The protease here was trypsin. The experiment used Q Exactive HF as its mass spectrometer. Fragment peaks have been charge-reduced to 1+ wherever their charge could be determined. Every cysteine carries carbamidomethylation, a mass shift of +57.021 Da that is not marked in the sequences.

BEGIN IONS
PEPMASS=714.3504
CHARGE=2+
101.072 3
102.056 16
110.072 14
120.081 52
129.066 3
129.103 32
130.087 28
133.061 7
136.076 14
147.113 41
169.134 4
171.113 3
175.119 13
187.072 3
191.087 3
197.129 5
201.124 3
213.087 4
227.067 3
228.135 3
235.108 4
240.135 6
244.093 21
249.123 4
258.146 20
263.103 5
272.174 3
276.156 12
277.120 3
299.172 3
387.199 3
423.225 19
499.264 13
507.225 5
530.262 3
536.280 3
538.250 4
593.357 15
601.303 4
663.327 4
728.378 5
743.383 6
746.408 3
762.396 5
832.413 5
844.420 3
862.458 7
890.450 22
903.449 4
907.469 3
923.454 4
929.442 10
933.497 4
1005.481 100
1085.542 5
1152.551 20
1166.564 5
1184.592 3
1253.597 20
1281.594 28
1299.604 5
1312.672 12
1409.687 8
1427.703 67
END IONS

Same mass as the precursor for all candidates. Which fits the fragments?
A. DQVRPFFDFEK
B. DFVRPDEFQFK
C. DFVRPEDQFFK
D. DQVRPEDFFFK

DQVRPFFDFEK, listed as A. Number of matched b and y ions: 14 for A, 4 for B, 4 for C and 8 for D.

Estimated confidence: secure, 99%
Ions assigned: 101.072 = Imm-Q, 102.056 = Imm-E, 120.081 = Imm-F, 129.103 = y1-H2O, 130.087 = y1-NH3, 147.113 = y1, 227.067 = b2-NH3, 228.135 = int QV, 235.108 = int FD-CO, 244.093 = b2, 249.123 = int FE-CO, 258.146 = y2-H2O, 263.103 = int FD, 276.156 = y2, 277.120 = int FE, 423.225 = y3, 499.264 = b4, 507.225 = int PFFD, 538.250 = y4, 743.383 = b6, 862.458 = a7, 890.450 = b7, 929.442 = y7, 1005.481 = b8, 1085.542 = y8, 1152.551 = b9, 1253.597 = a10, 1281.594 = b10, 1312.672 = y10, 1427.703 = parent